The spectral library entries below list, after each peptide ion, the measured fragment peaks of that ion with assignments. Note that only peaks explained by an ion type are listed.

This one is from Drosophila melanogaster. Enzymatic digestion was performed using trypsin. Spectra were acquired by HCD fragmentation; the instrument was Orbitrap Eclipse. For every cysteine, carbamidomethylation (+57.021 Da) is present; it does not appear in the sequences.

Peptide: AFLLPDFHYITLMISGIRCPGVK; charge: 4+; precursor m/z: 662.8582
187.14 9 internal IT-CO
191.12 98 a2
199.18 27 internal LL-CO
213.09 16 internal PD
215.14 5 internal IT
219.11 87 b2
227.17 6 internal LL
233.16 12 internal FL-CO
261.16 7 internal FL
285.13 10 internal FH
332.20 42 b3
346.18 5 internal TLM
400.26 6 y4
445.28 6 b4
497.21 13 internal PDFH
543.80 6 y10++
615.67 7 y16+++
660.28 16 internal PDFHY
664.69 16 y17+++
703.03 6 y18+++
716.39 20 y6
735.38 100 y19+++
772.94 20 y14++
773.07 21 y20+++
829.47 6 y7
854.47 47 y15++
886.49 12 y8
923.00 22 y16++
973.52 35 y9
996.54 7 y17++
1054.04 12 y18++
1086.61 21 y10
1102.57 29 y19++
Estimated confidence: 99%

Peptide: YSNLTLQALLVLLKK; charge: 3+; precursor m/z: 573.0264
147.11 19 y1
157.13 6 internal AL-CO
185.13 5 internal AL
185.16 8 internal LV-CO
187.14 32 internal LT-CO
197.13 6 internal LT-H2O
199.18 7 internal LL-CO
200.14 36 internal NL-CO
202.08 34 internal SN
213.16 11 internal LV
215.14 15 internal LT
223.11 79 a2
227.18 7 internal LL
228.13 22 internal NL
242.15 12 internal LQ
242.19 18 internal LK
251.10 33 b2
257.20 5 y2-H2O
275.21 34 y2
298.21 8 internal ALL
311.17 21 internal NLT-H2O
313.19 7 internal LQA
315.17 12 internal SNL
326.24 26 internal LLV
329.18 11 internal NLT
343.20 9 internal TLQ
347.13 10 b3-H2O
365.15 19 b3
388.29 26 y3
397.28 9 internal ALLV
416.21 13 internal SNLT
426.27 6 internal LQAL
439.33 13 internal LLVL
450.24 10 a4
478.23 9 b4
501.38 54 y4
504.85 14 y9-NH3++
513.36 7 y9++
561.27 17 b5-H2O
569.90 16 y10++
579.28 13 b5
600.44 65 y5
620.42 33 y11++
674.35 13 b6-H2O
676.97 15 y12++
692.36 8 b6
713.53 81 y6
725.48 7 y13-NH3++
733.99 17 y13++
768.50 6 y14-H2O++
768.99 6 y14-NH3++
769.49 7 y14-NH3++ iso1
777.50 24 y14++
820.42 9 b7
826.61 60 y7
873.44 8 b8-H2O
874.43 11 b8-NH3
891.46 18 b8
897.65 100 y8
1004.54 6 b9
1008.68 24 y9-NH3
1025.71 86 y9
1121.77 5 y10-NH3
1138.79 56 y10
1222.81 6 y11-NH3
1239.84 48 y11
Estimated confidence: 99%

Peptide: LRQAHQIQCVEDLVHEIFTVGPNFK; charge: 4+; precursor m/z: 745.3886
201.12 7 internal TV
229.12 6 internal VE
242.15 8 internal QI
254.15 5 internal VGP
258.15 5 internal TVG
267.11 9 internal HE
294.18 11 y2
303.68 14 b5++
367.71 100 b6++
380.19 6 internal HEI
424.25 29 b7++
469.29 6 b4
488.28 29 b8++
504.18 6 internal CVED
505.28 22 y4
545.27 9 y5-NH3
562.30 50 y5
568.29 16 b9++
578.35 5 a5
606.35 59 b5
609.98 20 b15+++
617.83 10 b10++
644.84 24 y11++
652.99 31 b16+++
653.33 45 b16+++ iso1
661.37 22 y6
731.35 7 b12-NH3++
734.41 15 b6
739.86 61 b12++
741.13 12 p-NH3++++
741.38 21 p-NH3++++ iso1
750.91 6 y13++
762.41 30 y7
787.89 6 b13-NH3++
796.40 39 b13++
819.49 7 a7
837.42 6 y21+++
845.94 24 b14++
847.49 12 b7
863.94 6 y15-H2O++
872.95 9 y15++
909.48 54 y8
922.48 13 y16++
975.55 8 b8
976.55 8 b8 iso1
978.99 6 b16++
1002.50 18 y17++
1003.00 29 y17++ iso1
1022.56 43 y9
1035.52 11 b17++
1057.52 7 y18-H2O++
1058.01 11 y18-NH3++
1058.51 22 y18-NH3++ iso1
1066.53 7 y18++
1109.06 7 b18++
1150.57 8 b19-H2O++
1151.60 40 y10
1288.66 29 y11
Estimated confidence: 99%

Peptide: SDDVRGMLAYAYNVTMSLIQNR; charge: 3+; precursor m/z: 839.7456
173.13 3 internal VT-CO
175.12 6 y1
183.11 3 internal VT-H2O
186.12 7 internal NV-CO
201.12 5 internal VT
207.11 7 internal AY-CO
214.12 3 internal NV
235.11 9 internal AY
242.15 3 internal IQ
272.13 2 y2-NH3
278.11 16 internal YN
289.16 6 y2
297.15 5 internal NVT-H2O
315.17 3 internal NVT
332.16 2 internal VTM
349.15 5 internal AYN
400.19 3 y3-NH3
417.22 18 y3
433.21 3 internal TMSL
448.22 2 internal AYNV
473.23 5 b9++
512.21 3 internal YAYN
530.30 24 y4
545.75 2 b10-H2O++
554.76 6 b10++
573.26 3 b5
590.28 8 b11++
643.39 17 y5
728.83 3 b13++
730.42 56 y6
761.32 4 b7
778.36 11 b14++
828.89 3 b15++
861.46 48 y7
874.41 11 b8
945.45 40 b9
962.51 100 y8
1061.58 23 y9
1080.51 6 a10
1108.51 31 b10
1151.55 13 a11
1158.60 5 y10-NH3
1175.62 22 y10
1179.54 57 b11
1314.61 5 a12
1321.65 4 y11-NH3
1338.68 7 y11
1342.61 15 b12
1409.72 4 y12
1456.65 14 b13
1527.72 5 a14
1555.72 6 b14
Estimated confidence: 99%

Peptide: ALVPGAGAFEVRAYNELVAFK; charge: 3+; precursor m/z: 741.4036
157.13 44 a2
185.13 59 b2
186.09 9 internal GAG
226.12 11 internal PGA
257.12 8 internal GAGA
284.20 11 b3
294.18 21 y2
348.19 9 y3-NH3
365.22 21 y3
647.01 44 y18+++
647.34 69 y18+++ iso1
655.36 20 y11++
766.42 8 b9-H2O
784.43 99 b9
793.42 13 y13++
793.93 17 y13++ iso1
823.42 14 b16++
857.45 27 y15++
892.97 23 y16++
921.48 59 y17++
970.01 100 y18++
1645.83 12 b16
Estimated confidence: 99%